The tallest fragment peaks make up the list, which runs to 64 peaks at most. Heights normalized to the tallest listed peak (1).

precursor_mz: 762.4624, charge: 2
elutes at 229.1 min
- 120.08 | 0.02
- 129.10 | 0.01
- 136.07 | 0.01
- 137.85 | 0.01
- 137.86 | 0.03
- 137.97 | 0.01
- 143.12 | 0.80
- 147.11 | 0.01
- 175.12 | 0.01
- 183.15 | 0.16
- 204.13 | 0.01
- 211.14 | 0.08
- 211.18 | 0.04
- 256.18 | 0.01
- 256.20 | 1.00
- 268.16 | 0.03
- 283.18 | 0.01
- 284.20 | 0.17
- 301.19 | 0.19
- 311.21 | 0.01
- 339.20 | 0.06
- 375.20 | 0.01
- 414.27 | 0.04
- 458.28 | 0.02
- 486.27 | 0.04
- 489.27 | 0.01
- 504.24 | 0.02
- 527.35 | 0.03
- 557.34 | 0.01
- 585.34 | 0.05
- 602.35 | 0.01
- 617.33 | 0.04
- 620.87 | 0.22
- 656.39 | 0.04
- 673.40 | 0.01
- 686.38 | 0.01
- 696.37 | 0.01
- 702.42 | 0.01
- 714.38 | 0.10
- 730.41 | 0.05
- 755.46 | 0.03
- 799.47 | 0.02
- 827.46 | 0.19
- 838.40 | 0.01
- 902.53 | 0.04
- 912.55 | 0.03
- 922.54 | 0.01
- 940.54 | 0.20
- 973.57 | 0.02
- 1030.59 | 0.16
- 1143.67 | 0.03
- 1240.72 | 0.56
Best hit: (+57.02)-IIPIGAFVEILPGK
Confidence in the match: moderate, 65%
Also possible: other, very low, 35%
Annotated peaks:
F immonium: 120.08
y1-H2O+: 129.10
a1+: 143.12
y1+: 147.11
int IP-CO: 183.15
y2+: 204.13
int IP: 211.14
a2+: 256.20
int PIG: 268.16
y3-H2O+: 283.18
b2+: 284.20
y3+: 301.19
int PIGA: 339.20
int GAFV: 375.20
y4+: 414.27
int PIGAF: 486.27
int FVEI: 489.27
y5+: 527.35
int PIGAFV: 585.34
y12++: 620.87
y6+: 656.39
y7+: 755.46
y8+: 902.53
y9+: 973.57
y10+: 1030.59
y11+: 1143.67
y12+: 1240.72

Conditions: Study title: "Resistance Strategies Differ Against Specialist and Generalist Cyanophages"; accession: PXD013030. Experimental condition: organism: Synechococcus; treatment: cyanophage infection. The protease used was trypsin. MS instrument: Q Exactive | fragmentation: HCD.